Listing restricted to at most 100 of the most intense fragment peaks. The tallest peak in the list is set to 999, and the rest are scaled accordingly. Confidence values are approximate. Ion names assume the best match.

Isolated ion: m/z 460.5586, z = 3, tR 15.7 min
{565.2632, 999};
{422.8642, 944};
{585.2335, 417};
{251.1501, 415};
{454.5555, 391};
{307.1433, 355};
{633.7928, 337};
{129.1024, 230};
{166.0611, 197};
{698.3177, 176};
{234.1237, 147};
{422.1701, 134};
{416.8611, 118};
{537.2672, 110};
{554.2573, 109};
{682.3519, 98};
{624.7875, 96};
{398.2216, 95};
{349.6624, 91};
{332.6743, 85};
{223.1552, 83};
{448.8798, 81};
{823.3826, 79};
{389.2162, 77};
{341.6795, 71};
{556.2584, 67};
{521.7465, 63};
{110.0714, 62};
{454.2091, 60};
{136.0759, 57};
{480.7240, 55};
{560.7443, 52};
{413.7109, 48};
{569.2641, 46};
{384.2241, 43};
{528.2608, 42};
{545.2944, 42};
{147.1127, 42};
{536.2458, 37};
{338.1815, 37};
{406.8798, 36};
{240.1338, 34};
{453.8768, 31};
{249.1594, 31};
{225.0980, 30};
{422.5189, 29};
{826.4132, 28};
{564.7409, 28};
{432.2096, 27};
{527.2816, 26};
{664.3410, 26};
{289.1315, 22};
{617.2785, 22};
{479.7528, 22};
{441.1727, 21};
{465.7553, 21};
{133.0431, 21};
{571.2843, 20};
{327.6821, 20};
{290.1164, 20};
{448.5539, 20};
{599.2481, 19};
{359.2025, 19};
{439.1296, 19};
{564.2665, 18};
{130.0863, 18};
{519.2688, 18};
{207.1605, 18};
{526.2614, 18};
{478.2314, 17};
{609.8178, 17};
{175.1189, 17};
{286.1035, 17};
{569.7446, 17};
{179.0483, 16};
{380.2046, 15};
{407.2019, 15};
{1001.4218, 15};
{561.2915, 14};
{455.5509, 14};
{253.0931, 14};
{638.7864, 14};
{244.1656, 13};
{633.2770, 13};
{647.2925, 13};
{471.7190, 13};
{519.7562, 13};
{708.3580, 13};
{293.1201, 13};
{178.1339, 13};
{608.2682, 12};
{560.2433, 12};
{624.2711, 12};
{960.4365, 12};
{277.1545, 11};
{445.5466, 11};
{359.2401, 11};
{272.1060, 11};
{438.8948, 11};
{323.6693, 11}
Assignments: imm H (110.0714), y1-H2O (129.1024), y1-NH3 (130.0863), imm C(cam) (133.0431), imm Y (136.0759), y1 (147.1127), a2 (223.1552), int. HS (225.0980), int. LY-CO (249.1594), b2 (251.1501), int. LY (277.1545), y2-H2O (289.1315), y2-NH3 (290.1164), y4++ (293.1201), y2 (307.1433), b6-H2O++ (332.6743), b3 (338.1815), b6++ (341.6795), y5++ (349.6624), b7-H2O++ (389.2162), b7++ (398.2216), b4-H2O (407.2019), y6++ (413.7109), y3 (422.1701), y10+++ (422.8642), int. SSEK (432.2096), int. YDC(cam) (439.1296), int. HSSE (441.1727), p-H2O+++ (454.5555), y7++ (478.2314), b8++ (479.7528), y8++ (521.7465), a5 (526.2614), b9-H2O++ (528.2608), b5-H2O (536.2458), b9++ (537.2672), b5 (554.2573), y9-H2O++ (556.2584), y9++ (565.2632), y4 (585.2335), b10++ (617.2785), y10-H2O++ (624.7875), y10++ (633.7928), b6-H2O (664.3410), b6 (682.3519), y5 (698.3177), y6 (826.4132)
Putative peptide: IHSSEKLYDC(cam)K, very high, 99%
Formula: C59H94N16O20S
Calculated mass: 1378.6551 Da
Mass error: -0.8 ppm
Cleavages seen: 10 of 10

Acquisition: Sample details: run type: standard. For these spectra the fragmentation method was HCD. Sample: chemically synthesised peptides.